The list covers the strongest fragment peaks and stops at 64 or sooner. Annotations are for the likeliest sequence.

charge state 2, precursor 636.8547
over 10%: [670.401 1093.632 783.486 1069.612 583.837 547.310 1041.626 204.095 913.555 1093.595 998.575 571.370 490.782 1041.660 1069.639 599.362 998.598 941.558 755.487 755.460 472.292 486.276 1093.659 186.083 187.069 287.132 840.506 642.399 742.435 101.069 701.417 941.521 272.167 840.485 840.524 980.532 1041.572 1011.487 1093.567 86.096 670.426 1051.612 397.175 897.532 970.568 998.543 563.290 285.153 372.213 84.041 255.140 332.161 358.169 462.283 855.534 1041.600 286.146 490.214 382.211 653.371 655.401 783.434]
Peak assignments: 332.161: y4+, 486.276: b4+, 599.362: b5+, 670.401: b6+, 783.486: b7+, 840.506: b8+, 941.558: b9+, 998.575: b10+, 1069.612: b11+, 653.371: b6-NH3+, 462.283: b9-H2O++, 490.782: b10-H2O++, 1051.612: b11-H2O+, 642.399: a6+, 755.487: a7+, 913.555: a9+, 1041.626: a11+, 272.167: internal LGT, 86.096: immonium L/I
Best candidate: RLSELALGTGAQG
Chance of being right: 0.99
PTMs: none
Molecular formula: C53H93N17O19
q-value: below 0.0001
Protein match: [F-actin]-monooxygenase MICAL1 (MICAL1, Q8TDZ2)
Location: 1055-1067
Precursor neutral mass: 1271.695 Da
Order taken from the database: R1-E4, Q12-G13

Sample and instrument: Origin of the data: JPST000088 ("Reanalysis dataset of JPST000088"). Source organism: Homo sapiens. Raw data were re-searched with three search engines and a combined score under target-decoy FDR control. Runs are repeated analyses of the same fibroblast line, with no experimental groups. The protease used was trypsin. Recorded on TripleTOF 5600.